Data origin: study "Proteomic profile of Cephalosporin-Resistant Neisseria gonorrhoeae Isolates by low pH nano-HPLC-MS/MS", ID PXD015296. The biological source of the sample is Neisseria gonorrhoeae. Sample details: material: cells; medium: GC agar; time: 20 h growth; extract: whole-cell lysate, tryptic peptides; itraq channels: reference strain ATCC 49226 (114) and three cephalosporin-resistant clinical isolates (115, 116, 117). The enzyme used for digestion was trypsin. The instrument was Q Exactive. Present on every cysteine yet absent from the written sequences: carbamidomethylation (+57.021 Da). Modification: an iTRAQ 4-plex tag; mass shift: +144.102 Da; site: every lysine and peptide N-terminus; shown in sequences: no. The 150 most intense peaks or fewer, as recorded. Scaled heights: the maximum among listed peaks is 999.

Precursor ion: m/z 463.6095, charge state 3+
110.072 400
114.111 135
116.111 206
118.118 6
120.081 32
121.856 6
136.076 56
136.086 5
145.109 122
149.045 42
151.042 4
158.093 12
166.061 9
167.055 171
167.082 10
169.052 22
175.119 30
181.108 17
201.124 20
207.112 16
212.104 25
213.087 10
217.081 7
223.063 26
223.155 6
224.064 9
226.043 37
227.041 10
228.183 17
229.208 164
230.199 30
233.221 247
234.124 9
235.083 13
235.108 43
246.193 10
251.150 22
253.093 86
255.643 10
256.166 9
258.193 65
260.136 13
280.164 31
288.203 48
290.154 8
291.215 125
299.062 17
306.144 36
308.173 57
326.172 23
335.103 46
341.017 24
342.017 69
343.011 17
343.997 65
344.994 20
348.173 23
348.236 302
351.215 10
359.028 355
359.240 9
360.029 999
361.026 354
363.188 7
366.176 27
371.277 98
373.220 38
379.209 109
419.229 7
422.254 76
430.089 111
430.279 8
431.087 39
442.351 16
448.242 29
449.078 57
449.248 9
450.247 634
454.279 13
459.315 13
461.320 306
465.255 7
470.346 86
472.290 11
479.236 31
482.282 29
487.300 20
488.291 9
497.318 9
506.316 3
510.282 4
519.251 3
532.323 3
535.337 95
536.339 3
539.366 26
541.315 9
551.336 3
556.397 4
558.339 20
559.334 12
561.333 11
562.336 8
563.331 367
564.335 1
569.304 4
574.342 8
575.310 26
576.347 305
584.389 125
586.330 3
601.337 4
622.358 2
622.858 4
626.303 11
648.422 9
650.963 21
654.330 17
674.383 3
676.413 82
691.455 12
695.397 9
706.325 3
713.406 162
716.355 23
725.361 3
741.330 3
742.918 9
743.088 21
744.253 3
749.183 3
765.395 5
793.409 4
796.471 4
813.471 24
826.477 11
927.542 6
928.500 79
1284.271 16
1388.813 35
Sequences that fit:
1) YAALLHDLGK (99%)
Modified residues: only the fixed ones
Precursor error: -0.0 ppm
Intensity explained: 47%
Backbone bonds with an ion: 9 of 9
Observed mass: 1387.807 Da
Residues the ladder does not order: none
Fragment matches:
| m/z | ion |
|---|---|
| 450.247 | b3 |
| 110.072 | imm(H) |
| 563.331 | b4 |
| 461.320 | y3 |
| 576.347 | y4 |
| 348.236 | y2 |
| 116.111 | reporter |
| 713.406 | y5 |
| 114.111 | reporter |
| 291.215 | y1 |
| 145.109 | intact tag |
| 379.209 | b2 |
| 535.337 | a4 |
| 253.093 | int(HD) |
| 676.413 | b5 |
| 928.500 | b7 |
| 422.254 | a3 |
| 308.173 | b1 |
| 136.076 | imm(Y) |
| 1388.813 | parent |
| 280.164 | y4-NH3++ |
| 366.176 | int(LHD) |
| 813.471 | b6 |
| 251.150 | int(LH) |
| 558.339 | y4-H2O |
| 351.215 | a2 |
| 648.422 | a5 |
| 256.166 | int(AAL) |
| 695.397 | y5-H2O |
| 223.155 | int(LH-CO) |
| 536.339 | a4 M+1 |
| 532.323 | y9-H2O++ |
| 564.335 | b4 M+1 |
Likely interfering peptide: LDVEDVSELAR (3+, m/z 463.92): y1 175.119, y3 359.240, b2 373.220, b3 472.290, y5 575.310, y6 674.383, b5 716.355